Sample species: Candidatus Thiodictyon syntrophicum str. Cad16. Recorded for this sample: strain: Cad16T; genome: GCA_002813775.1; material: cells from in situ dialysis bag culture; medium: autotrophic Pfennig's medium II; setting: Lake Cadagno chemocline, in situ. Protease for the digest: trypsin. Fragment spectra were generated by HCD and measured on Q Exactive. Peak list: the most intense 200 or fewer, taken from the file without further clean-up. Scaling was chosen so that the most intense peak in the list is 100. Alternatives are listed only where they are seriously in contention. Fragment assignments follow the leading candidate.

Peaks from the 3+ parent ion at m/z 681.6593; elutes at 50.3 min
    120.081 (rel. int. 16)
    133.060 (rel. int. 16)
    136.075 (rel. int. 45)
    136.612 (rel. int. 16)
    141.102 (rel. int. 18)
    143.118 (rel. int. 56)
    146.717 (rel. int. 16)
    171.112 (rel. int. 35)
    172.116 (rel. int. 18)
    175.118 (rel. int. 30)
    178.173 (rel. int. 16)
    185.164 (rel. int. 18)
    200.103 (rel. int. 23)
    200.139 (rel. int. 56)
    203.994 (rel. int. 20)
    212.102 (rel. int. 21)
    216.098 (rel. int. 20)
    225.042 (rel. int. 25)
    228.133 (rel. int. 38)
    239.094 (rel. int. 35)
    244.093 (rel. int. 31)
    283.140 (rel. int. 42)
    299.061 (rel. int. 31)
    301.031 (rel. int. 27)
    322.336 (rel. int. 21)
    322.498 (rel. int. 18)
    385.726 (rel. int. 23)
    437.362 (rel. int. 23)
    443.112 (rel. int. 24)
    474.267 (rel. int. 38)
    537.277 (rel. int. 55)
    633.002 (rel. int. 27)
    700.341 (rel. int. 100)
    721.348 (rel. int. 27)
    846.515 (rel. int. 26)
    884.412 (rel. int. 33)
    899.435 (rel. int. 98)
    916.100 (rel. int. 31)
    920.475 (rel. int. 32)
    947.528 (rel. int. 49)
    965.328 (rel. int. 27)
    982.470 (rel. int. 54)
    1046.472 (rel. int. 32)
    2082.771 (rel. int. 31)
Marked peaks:
| m/z | ion |
|---|---|
| 136.075 | imm. Y |
| 143.118 | a2 |
| 171.112 | b2 |
| 175.118 | y1 |
| 283.140 | int. PNA |
| 537.277 | y4 |
| 700.341 | y5 |
| 721.348 | y12^2 |
| 884.412 | b9 |
| 899.435 | y7 |
| 982.470 | y8-CH4SO |
| 1046.472 | y8 |
Hits:
#1 AVESNTPNALM[Oxidation]AQYYAQR 90%
Mods: oxidation on M11; Chemical formula: C87H135N25O30S; Theoretical neutral mass: 2041.9527 Da; Precursor error: +1.6 ppm; Intensity explained: 42%; Cleavages seen: 8 of 17; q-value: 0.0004; Source protein: Alkene reductase (THSYN_01595, A0A2K8U2Y7); Position in protein: 27-44; Observed mass: 2041.956 Da